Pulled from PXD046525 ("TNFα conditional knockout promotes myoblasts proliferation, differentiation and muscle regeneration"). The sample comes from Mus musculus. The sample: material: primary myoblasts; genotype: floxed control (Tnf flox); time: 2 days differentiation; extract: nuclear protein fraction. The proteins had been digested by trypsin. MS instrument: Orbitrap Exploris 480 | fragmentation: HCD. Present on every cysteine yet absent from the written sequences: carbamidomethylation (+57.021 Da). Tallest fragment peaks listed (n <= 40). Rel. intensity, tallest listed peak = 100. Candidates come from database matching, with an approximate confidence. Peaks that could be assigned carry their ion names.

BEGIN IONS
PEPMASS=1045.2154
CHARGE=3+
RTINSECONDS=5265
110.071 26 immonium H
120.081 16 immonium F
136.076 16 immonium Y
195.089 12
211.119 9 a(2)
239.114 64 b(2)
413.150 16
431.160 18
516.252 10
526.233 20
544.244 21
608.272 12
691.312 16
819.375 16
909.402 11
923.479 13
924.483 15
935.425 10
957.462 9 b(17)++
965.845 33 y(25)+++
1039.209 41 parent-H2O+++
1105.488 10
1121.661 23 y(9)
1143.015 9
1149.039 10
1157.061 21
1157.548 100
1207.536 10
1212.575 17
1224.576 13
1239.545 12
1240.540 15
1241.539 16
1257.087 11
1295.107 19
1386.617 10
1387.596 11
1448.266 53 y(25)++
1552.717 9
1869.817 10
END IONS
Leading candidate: HTPPDVEREPPDQSSIQVPVLLLEYFK, probability 0.60
Neutral mass: 3132.624 Da